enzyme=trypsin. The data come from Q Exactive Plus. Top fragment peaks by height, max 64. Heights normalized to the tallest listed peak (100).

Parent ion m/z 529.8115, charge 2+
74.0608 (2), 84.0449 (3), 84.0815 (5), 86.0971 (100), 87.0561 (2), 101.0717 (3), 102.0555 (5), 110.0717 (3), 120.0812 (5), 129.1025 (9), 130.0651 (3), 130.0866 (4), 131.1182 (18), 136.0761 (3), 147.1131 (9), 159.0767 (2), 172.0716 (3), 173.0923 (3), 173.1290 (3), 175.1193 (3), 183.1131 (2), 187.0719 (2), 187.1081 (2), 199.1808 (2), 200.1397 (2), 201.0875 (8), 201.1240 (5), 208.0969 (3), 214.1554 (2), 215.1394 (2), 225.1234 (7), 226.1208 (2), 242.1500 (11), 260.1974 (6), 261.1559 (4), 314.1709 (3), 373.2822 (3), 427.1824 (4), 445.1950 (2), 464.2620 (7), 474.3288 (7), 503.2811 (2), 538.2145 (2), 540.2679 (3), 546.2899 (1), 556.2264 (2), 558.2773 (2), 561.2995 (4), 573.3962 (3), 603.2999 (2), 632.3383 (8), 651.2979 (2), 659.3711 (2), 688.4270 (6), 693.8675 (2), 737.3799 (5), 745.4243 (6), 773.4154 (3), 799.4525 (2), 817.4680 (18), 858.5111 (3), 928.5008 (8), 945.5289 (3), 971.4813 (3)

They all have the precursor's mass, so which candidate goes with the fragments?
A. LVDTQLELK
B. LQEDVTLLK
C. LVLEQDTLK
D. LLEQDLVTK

Candidate B: LQEDVTLLK. Count of matched b and y ions: 3 for A, 9 for B, 3 for C and 2 for D.

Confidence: probable, 90%
Peaks accounted for: imm T = 74.06 | imm E-H2O = 84.04 | imm K-NH3 = 84.08 | imm L/I = 86.10 | imm Q = 101.07 | imm E = 102.06 | y(1)-H2O = 129.10 | y(1)-NH3 = 130.09 | y(1) = 147.11 | int. VT-CO = 173.13 | int. VT-H2O = 183.11 | int. VT = 201.12 | a(2) = 214.16 | int. TL = 215.14 | b(2)-NH3 = 225.12 | b(2) = 242.15 | y(2) = 260.20 | y(3) = 373.28 | int. EDVT = 445.20 | y(8)-H2O++ = 464.26 | y(4) = 474.33 | y(5) = 573.40 | y(6) = 688.43 | y(7)-H2O = 799.45 | y(7) = 817.47 | y(8)-NH3 = 928.50 | y(8) = 945.53